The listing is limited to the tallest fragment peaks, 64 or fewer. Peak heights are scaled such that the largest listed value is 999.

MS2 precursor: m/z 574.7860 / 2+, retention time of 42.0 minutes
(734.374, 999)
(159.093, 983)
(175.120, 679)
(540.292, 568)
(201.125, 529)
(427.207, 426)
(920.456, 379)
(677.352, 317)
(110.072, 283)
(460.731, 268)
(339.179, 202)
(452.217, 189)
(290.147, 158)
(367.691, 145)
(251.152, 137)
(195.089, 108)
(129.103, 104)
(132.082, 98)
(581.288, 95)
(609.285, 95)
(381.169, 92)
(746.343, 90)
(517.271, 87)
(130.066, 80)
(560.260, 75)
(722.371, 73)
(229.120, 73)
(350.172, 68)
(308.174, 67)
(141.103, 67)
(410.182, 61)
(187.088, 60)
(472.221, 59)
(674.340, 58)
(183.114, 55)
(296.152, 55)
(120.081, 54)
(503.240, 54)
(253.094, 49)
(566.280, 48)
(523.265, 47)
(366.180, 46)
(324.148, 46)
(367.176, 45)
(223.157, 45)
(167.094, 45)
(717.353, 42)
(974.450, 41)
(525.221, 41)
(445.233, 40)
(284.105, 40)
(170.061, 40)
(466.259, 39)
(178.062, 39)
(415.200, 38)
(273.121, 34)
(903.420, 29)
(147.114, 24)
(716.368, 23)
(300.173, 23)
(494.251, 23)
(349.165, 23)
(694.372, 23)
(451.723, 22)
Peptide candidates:
1) DLWGHLHDR, probability 0.99
Error: +4.5 ppm | Explained intensity: 86% | Bond coverage: 8 of 8 | Protein match: Huntingtin-interacting protein 1-related protein (HIP1R, O75146) | Location: 117-125 | Taxon: Homo sapiens | Precursor neutral mass: 1147.557 Da
Peak labels:
* 175.120 = y1
* 290.147 = y2
* 427.207 = y3
* 540.292 = y4
* 677.352 = y5
* 339.179 = y5++
* 734.374 = y6
* 367.691 = y6++
* 920.456 = y7
* 460.731 = y7++
* 517.271 = y8++
* 229.120 = b2
* 415.200 = b3
* 472.221 = b4
* 609.285 = b5
* 722.371 = b6
* 974.450 = b8
* 273.121 = y2-NH3
* 410.182 = y3-NH3
* 523.265 = y4-NH3
* 716.368 = y6-H2O
* 717.353 = y6-NH3
* 903.420 = y7-NH3
* 451.723 = y7-H2O++
* 452.217 = y7-NH3++
* 201.125 = a2
* 581.288 = a5
* 694.372 = a6
* 167.094 = internal GH-CO
* 195.089 = internal GH
* 223.157 = internal HL-CO
* 251.152 = internal HL
* 253.094 = internal HD
* 300.173 = internal LW
* 308.174 = internal GHL
* 366.180 = internal LHD
* 381.169 = internal WGH
* 445.233 = internal GHLH
* 494.251 = internal LWGH
* 503.240 = internal HLHD
* 110.072 = H immonium
* 159.093 = W immonium

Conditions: The sample was sourced from Homo sapiens. Fragmentation type: HCD.